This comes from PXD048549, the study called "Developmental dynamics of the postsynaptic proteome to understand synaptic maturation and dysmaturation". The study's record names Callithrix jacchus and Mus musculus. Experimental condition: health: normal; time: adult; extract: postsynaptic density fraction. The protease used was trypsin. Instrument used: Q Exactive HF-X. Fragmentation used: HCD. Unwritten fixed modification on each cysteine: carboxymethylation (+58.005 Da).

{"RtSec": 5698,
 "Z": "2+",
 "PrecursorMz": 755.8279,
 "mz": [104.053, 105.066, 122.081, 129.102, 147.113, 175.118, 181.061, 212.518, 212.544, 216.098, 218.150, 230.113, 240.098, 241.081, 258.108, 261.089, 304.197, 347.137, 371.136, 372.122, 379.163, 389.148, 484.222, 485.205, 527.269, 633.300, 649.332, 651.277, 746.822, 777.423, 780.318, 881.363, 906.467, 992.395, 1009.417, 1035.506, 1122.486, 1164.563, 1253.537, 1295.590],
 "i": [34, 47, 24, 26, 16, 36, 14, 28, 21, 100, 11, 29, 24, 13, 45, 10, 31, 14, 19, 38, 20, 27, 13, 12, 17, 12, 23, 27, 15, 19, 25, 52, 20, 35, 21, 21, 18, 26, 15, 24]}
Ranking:
1. QEMLQTEGSQCAK, probability 99%
Modified residues: only the fixed ones
Error: -1.8 ppm
Matched intensity: 51%
Order not fixed by the main ion series: Q1-E2, G8-Q10
Peak labels: 147.113: y1, 218.150: y2, 379.163: y3, 651.277: y6, 780.318: y7, 881.363: y8, 1009.417: y9, 1253.537: y11, 258.108: b2, 389.148: b3, 129.102: y1-H2O, 992.395: y9-NH3, 240.098: b2-H2O, 241.081: b2-NH3, 371.136: b3-H2O, 372.122: b3-NH3, 484.222: b4-H2O, 485.205: b4-NH3, 230.113: a2, 746.822: p-H2O++, 261.089: EM internal, 104.053: M immonium
Likely co-fragmented peptide: SQMEEEKTEMIR/2 at m/z 755.85, with 175.118: y1, 216.098: b2, 347.137: b3, 649.332: y5, 777.423: y6, 906.467: y7, 1035.506: y8, 1295.590: y10